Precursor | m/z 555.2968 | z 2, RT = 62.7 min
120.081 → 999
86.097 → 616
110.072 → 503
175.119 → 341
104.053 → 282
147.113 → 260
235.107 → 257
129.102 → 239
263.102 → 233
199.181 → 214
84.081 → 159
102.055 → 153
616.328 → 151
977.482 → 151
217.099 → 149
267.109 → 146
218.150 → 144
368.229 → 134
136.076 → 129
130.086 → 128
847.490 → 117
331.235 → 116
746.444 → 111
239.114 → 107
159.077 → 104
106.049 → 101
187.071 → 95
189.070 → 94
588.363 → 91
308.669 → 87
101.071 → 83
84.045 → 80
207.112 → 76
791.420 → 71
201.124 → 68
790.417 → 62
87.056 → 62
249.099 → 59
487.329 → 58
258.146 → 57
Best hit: FN(deam)TGTTGVIAK
Assignment confidence: 98%
Modified residues: deamidation on N2; Molecular formula: C49H80N12O17; Calculated mass: 1108.5764 Da; Mass error: +2.3 ppm; Explained intensity: 53%; Backbone bonds with an ion: 7 of 10; Source protein: Peptidase M16 N-terminal domain-containing protein (ucr-2.2, Q22370)
Identified fragments: immonium F (120.081), immonium L/I (86.097), y1 (147.113), a2 (235.107), y1-H2O (129.102), b2 (263.102), immonium K-NH3 (84.081), y2 (218.150), y1-NH3 (130.086), y9 (847.490), y3 (331.235), y8 (746.444), int(TG) (159.077), y6 (588.363), y2-NH3 (201.124), y5 (487.329), int(TGV) (258.146)

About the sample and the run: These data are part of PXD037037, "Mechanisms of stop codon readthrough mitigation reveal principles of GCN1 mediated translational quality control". Species in the dataset: Caenorhabditis elegans and Homo sapiens. Proteolytic enzyme: trypsin. Mass spectrometer Q Exactive HF, fragmentation HCD.